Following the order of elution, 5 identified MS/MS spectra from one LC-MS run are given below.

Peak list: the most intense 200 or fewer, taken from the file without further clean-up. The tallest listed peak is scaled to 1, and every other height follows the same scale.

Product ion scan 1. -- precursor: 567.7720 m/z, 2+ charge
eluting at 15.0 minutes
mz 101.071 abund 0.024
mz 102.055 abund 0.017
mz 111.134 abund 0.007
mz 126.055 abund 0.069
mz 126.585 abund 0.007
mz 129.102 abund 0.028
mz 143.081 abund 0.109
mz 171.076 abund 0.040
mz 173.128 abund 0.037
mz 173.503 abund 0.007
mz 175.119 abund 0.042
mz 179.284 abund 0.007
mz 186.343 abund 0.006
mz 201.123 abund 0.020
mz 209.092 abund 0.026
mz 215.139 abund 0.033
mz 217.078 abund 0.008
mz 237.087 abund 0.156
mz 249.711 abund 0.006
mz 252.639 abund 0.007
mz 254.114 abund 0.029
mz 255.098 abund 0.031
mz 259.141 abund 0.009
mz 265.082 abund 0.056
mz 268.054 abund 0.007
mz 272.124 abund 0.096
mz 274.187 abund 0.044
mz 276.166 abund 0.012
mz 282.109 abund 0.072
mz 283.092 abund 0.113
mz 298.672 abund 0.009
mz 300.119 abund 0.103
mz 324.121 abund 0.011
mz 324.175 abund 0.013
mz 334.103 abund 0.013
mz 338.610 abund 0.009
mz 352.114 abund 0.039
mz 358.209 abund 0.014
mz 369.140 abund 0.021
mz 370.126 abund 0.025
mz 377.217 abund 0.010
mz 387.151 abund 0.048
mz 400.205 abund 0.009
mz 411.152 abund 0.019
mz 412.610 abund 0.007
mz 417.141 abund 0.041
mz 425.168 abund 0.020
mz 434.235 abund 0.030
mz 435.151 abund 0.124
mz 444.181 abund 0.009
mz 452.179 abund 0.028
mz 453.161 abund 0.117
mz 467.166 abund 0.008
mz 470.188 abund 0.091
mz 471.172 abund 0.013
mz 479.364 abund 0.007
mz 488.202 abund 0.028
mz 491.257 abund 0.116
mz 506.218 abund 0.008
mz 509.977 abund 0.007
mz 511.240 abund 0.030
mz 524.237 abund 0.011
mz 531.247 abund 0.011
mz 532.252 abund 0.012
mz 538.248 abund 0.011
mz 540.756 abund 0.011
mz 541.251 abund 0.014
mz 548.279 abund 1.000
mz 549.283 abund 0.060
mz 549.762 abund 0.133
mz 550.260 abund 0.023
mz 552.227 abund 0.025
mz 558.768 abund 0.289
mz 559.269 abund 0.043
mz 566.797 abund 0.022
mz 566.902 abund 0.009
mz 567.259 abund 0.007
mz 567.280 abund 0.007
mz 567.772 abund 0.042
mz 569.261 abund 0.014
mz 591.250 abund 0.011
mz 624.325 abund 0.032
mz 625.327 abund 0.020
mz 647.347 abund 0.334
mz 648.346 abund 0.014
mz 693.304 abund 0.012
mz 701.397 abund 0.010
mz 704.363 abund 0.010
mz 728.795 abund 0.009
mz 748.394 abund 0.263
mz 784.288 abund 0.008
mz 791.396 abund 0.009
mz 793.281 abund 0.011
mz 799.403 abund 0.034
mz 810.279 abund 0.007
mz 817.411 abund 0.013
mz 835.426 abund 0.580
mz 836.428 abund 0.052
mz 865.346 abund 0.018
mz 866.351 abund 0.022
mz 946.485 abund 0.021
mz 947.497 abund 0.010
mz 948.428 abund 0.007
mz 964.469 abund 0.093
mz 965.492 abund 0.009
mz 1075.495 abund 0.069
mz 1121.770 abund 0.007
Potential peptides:
- [Acetyl]-QESTVGGGTTR (near certain)
Bonds covered: 10 of 10
Interpreted peaks:
| m/z | ion |
|---|---|
| 175.119 | y1 |
| 276.166 | y2 |
| 377.217 | y3 |
| 434.235 | y4 |
| 491.257 | y5 |
| 548.279 | y6 |
| 647.347 | y7 |
| 324.175 | y7++ |
| 748.394 | y8 |
| 835.426 | y9 |
| 964.469 | y10 |
| 171.076 | b1 |
| 300.119 | b2 |
| 387.151 | b3 |
| 488.202 | b4 |
| 259.141 | y2-NH3 |
| 531.247 | y6-NH3 |
| 817.411 | y9-H2O |
| 282.109 | b2-H2O |
| 283.092 | b2-NH3 |
| 369.140 | b3-H2O |
| 370.126 | b3-NH3 |
| 470.188 | b4-H2O |
| 471.172 | b4-NH3 |
| 143.081 | a1 |
| 272.124 | a2 |
| 558.768 | precursor-H2O++ |
| 567.772 | precursor++ |
| 173.128 | int. TV-CO |
| 201.123 | int. TV |
| 101.071 | imm(Q) |
| 102.055 | imm(E) |
| 549.283 | y6 isotope |
| 559.269 | precursor-H2O++ isotope |
| 648.346 | y7 isotope |
| 836.428 | y9 isotope |

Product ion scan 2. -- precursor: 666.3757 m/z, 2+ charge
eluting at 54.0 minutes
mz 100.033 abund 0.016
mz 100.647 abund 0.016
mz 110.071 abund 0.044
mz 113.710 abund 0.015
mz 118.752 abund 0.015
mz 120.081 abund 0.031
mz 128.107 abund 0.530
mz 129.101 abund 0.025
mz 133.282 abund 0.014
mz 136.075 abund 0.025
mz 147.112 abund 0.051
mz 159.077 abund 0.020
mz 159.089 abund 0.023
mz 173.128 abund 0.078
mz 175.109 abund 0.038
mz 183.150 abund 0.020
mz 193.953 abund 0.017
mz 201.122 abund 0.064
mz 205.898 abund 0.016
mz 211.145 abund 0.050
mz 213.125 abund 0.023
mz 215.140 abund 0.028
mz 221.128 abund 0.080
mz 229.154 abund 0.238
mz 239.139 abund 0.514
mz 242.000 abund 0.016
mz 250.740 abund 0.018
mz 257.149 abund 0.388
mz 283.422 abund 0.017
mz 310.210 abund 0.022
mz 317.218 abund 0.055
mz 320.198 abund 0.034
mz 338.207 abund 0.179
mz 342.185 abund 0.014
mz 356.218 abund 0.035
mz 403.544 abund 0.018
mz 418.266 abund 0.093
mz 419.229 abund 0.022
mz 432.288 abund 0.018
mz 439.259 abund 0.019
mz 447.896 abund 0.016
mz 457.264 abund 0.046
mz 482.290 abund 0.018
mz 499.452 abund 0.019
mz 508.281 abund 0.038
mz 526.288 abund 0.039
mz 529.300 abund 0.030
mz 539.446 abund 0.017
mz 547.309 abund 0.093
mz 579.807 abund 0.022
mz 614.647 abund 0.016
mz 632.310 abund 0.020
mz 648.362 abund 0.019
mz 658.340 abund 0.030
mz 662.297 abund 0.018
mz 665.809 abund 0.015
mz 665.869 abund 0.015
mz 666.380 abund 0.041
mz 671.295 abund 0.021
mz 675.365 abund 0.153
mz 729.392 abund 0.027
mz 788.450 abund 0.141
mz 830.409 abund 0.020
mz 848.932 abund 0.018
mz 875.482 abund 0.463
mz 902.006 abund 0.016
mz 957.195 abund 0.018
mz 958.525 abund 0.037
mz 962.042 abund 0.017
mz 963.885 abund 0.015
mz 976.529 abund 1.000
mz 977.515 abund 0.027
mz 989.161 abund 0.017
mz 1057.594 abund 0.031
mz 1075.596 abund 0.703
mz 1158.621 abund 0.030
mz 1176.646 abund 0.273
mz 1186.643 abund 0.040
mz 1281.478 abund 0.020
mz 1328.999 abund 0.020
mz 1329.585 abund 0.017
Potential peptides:
- [Acetyl]-LTVTSLQETGLK (near certain)
Bonds covered: 10 of 11
Interpreted peaks:
| m/z | ion |
|---|---|
| 147.112 | y1 |
| 317.218 | y3 |
| 418.266 | y4 |
| 547.309 | y5 |
| 675.365 | y6 |
| 788.450 | y7 |
| 875.482 | y8 |
| 976.529 | y9 |
| 1075.596 | y10 |
| 1176.646 | y11 |
| 257.149 | b2 |
| 356.218 | b3 |
| 457.264 | b4 |
| 129.101 | y1-H2O |
| 529.300 | y5-H2O |
| 658.340 | y6-NH3 |
| 958.525 | y9-H2O |
| 1057.594 | y10-H2O |
| 239.139 | b2-H2O |
| 338.207 | b3-H2O |
| 526.288 | b5-H2O |
| 128.107 | a1 |
| 229.154 | a2 |
| 159.077 | int. TG |
| 173.128 | int. TV-CO |
| 201.122 | int. TV |

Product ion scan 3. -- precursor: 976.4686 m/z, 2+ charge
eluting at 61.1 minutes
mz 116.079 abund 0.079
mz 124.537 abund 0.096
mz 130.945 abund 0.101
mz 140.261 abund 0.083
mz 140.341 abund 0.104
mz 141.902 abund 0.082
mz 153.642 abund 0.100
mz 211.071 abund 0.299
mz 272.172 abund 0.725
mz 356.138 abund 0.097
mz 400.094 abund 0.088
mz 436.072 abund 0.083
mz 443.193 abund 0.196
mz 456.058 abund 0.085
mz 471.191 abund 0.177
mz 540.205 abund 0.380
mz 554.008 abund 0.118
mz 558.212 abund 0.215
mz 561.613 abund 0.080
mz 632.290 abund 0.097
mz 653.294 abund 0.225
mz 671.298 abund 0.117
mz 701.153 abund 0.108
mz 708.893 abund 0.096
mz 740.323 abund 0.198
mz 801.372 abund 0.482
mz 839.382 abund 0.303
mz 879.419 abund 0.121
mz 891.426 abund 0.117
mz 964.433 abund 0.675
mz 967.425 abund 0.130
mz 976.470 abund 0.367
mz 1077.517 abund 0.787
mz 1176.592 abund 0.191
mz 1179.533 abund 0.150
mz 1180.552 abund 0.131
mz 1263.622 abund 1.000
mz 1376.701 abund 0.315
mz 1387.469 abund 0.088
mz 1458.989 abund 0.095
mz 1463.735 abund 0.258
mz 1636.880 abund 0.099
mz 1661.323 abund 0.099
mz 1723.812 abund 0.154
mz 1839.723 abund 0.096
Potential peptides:
- [Acetyl]-EGPYSISVLYGDEEVPR (near certain)
Bonds covered: 8 of 16
Interpreted peaks:
| m/z | ion |
|---|---|
| 272.172 | y2 |
| 801.372 | y7 |
| 964.433 | y8 |
| 1077.517 | y9 |
| 1176.592 | y10 |
| 1263.622 | y11 |
| 1376.701 | y12 |
| 1463.735 | y13 |
| 211.071 | b2-H2O |
| 471.191 | b4-H2O |
| 558.212 | b5-H2O |
| 671.298 | b6-H2O |
| 976.470 | precursor++ |

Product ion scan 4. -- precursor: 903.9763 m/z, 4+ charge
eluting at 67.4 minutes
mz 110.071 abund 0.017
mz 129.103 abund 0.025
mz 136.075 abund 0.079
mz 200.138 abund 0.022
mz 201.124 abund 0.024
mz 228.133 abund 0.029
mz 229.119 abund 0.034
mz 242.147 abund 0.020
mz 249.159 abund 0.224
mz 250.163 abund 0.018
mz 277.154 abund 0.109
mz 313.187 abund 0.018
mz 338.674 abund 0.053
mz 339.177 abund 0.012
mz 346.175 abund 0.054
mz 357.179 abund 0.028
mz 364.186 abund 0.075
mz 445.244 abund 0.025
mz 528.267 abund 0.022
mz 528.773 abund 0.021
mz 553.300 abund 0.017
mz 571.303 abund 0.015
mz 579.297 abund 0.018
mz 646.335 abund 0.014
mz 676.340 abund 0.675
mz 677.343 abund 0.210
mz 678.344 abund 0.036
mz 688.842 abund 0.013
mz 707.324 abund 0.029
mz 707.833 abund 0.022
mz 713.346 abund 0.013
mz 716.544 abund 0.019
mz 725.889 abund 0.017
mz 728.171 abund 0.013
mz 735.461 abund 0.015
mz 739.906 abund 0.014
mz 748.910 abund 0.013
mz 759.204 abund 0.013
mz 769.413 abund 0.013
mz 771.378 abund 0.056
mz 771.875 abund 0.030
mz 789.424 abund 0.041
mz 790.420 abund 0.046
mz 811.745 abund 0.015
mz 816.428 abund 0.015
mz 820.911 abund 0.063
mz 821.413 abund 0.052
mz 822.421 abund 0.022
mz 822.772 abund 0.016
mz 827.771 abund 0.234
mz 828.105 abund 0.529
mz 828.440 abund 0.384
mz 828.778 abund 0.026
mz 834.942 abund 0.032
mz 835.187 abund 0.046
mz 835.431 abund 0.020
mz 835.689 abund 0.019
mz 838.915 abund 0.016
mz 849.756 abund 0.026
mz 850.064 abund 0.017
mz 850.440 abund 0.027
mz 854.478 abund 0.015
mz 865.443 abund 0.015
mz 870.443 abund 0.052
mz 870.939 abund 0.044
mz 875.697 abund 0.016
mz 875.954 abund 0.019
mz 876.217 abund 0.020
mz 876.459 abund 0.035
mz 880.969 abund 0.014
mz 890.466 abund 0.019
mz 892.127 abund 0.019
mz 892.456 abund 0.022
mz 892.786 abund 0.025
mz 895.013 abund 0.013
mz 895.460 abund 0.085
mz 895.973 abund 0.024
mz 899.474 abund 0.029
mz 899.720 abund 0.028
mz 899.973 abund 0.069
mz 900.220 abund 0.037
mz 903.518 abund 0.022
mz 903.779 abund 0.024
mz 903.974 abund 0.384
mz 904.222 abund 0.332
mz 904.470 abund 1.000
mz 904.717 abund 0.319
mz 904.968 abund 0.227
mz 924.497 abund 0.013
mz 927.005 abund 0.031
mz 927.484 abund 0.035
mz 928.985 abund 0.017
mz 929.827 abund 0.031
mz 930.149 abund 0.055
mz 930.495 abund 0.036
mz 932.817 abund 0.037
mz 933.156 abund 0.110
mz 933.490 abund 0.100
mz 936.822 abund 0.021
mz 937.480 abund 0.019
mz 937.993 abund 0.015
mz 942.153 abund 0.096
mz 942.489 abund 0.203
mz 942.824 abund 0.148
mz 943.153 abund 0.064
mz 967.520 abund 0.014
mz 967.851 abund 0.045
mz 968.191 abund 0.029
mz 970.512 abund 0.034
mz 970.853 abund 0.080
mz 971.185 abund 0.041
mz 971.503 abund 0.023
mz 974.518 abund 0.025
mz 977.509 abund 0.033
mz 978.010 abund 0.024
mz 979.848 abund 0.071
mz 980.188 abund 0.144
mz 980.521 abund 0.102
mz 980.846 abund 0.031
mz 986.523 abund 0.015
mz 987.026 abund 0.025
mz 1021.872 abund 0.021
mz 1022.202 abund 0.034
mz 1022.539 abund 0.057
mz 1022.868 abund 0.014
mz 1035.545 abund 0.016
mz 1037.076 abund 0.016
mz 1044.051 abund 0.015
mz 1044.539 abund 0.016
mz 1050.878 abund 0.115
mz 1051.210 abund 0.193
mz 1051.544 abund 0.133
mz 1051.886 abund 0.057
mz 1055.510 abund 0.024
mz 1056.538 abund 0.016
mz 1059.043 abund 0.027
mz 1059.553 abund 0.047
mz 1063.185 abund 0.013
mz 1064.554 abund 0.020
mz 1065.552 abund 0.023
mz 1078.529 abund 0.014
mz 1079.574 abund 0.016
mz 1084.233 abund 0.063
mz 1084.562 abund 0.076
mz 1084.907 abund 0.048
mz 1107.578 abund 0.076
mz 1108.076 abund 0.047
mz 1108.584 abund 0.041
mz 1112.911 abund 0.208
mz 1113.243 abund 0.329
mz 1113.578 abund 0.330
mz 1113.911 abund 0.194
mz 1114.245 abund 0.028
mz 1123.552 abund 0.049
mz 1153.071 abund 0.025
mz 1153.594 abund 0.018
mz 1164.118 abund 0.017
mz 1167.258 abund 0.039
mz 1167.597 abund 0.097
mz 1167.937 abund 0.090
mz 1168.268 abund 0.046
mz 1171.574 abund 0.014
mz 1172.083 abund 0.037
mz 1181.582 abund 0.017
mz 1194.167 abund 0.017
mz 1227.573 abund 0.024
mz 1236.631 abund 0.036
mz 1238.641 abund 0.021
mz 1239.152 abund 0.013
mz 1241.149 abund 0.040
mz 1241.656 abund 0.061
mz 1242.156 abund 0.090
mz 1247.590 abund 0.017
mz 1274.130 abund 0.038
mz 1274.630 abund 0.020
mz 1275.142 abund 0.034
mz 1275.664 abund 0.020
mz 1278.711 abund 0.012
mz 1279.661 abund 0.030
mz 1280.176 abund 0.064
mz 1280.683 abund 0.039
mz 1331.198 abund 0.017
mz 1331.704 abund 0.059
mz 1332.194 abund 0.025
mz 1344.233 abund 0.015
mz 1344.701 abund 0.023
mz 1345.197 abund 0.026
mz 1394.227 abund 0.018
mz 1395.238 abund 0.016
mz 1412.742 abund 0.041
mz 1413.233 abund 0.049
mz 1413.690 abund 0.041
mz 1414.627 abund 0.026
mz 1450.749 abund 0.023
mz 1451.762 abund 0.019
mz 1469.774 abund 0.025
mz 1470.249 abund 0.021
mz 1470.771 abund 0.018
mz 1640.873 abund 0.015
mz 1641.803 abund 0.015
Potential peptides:
- LYSVSYLLKDKGEYTLVVKWGDEHIPGSPYR (near certain)
Bonds covered: 20 of 30
Interpreted peaks:
| m/z | ion |
|---|---|
| 676.340 | y6 |
| 338.674 | y6++ |
| 789.424 | y7 |
| 1055.510 | y9 |
| 528.267 | y9++ |
| 1227.573 | y11 |
| 707.324 | y12++ |
| 771.378 | y13++ |
| 820.911 | y14++ |
| 870.443 | y15++ |
| 977.509 | y17++ |
| 1059.043 | y18++ |
| 1123.552 | y19++ |
| 892.127 | y23+++ |
| 1394.227 | y24++ |
| 929.827 | y24+++ |
| 1450.749 | y25++ |
| 967.520 | y25+++ |
| 1021.872 | y26+++ |
| 1050.878 | y27+++ |
| 1112.911 | y29+++ |
| 1167.258 | y30+++ |
| 875.697 | y30++++ |
| 277.154 | b2 |
| 364.186 | b3 |
| 713.346 | b6 |
| 748.910 | b13++ |
| 880.969 | b15++ |
| 987.026 | b17++ |
| 1279.661 | b22++ |
| 1412.742 | b24++ |
| 942.153 | b24+++ |
| 979.848 | b25+++ |
| 346.175 | b3-H2O |
| 445.244 | b4-H2O |
| 739.906 | b13-H2O++ |
| 928.985 | b16-NH3++ |
| 249.159 | a2 |
| 899.474 | precursor-H2O++++ |
| 899.720 | precursor-NH3++++ |
| 903.974 | precursor++++ |
| 110.071 | imm(H) |
| 136.075 | imm(Y) |
| 250.163 | a2 isotope |
| 339.177 | y6++ isotope |
| 528.773 | y9++ isotope |
| 677.343 | y6 isotope |
| 678.344 | y6 2nd isotope |
| 771.875 | y13++ isotope |
| 821.413 | y14++ isotope |
| 870.939 | y15++ isotope |
| 875.954 | y30++++ isotope |
| 892.456 | y23+++ isotope |
| 892.786 | y23+++ 2nd isotope |
| 899.973 | precursor-NH3++++ isotope |
| 900.220 | precursor-NH3++++ 2nd isotope |
| 904.222 | precursor++++ isotope |
| 904.470 | precursor++++ 2nd isotope |
| 904.717 | precursor++++ 3rd isotope |
| 942.489 | b24+++ isotope |
| 942.824 | b24+++ 2nd isotope |
| 943.153 | b24+++ 3rd isotope |
| 967.851 | y25+++ isotope |
| 968.191 | y25+++ 2nd isotope |
| 978.010 | y17++ isotope |
| 980.188 | b25+++ isotope |
| 980.521 | b25+++ 2nd isotope |
| 1022.202 | y26+++ isotope |
| 1022.539 | y26+++ 2nd isotope |
| 1022.868 | y26+++ 3rd isotope |
| 1051.210 | y27+++ isotope |
| 1051.544 | y27+++ 2nd isotope |
| 1051.886 | y27+++ 3rd isotope |
| 1059.553 | y18++ isotope |
| 1113.243 | y29+++ isotope |
| 1113.578 | y29+++ 2nd isotope |
| 1113.911 | y29+++ 3rd isotope |
| 1167.597 | y30+++ isotope |
| 1167.937 | y30+++ 2nd isotope |
| 1168.268 | y30+++ 3rd isotope |
| 1413.233 | b24++ isotope |

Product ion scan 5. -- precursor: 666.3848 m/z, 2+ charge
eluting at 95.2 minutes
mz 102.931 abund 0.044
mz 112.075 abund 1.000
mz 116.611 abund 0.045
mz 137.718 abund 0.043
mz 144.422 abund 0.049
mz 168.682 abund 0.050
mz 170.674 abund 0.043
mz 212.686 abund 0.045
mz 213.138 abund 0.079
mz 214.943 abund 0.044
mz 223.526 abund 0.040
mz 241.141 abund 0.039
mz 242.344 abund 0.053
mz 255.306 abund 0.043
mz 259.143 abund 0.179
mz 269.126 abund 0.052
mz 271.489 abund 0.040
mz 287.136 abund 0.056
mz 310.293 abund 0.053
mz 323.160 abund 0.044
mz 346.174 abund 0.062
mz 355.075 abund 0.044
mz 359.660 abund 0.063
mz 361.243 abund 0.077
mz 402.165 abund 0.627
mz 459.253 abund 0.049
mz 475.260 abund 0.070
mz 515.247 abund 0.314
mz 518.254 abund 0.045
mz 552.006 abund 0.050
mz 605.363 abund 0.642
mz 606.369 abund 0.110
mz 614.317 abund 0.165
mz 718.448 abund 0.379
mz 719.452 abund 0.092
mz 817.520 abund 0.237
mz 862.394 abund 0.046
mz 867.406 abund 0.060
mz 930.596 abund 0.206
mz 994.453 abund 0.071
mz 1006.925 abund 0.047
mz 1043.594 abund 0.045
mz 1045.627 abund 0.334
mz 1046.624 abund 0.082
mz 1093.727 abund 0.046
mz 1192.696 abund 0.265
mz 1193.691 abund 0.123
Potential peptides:
- [Acetyl]-PFDLVIPFTIK (near certain)
Bonds covered: 7 of 10
Interpreted peaks:
| m/z | ion |
|---|---|
| 361.243 | y3 |
| 605.363 | y5 |
| 718.448 | y6 |
| 817.520 | y7 |
| 930.596 | y8 |
| 1045.627 | y9 |
| 1192.696 | y10 |
| 287.136 | b2 |
| 402.165 | b3 |
| 515.247 | b4 |
| 614.317 | b5 |
| 269.126 | b2-H2O |
| 112.075 | a1 |
| 259.143 | a2 |
| 346.174 | int. PFT |
| 606.369 | y5 isotope |
| 719.452 | y6 isotope |
| 1046.624 | y9 isotope |
| 1193.691 | y10 isotope |

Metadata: Sample from Homo sapiens. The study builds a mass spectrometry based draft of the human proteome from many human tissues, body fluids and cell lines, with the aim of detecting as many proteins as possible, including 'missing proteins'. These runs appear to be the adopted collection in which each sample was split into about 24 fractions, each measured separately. For digestion, trypsin was used. MS/MS fragmentation: HCD.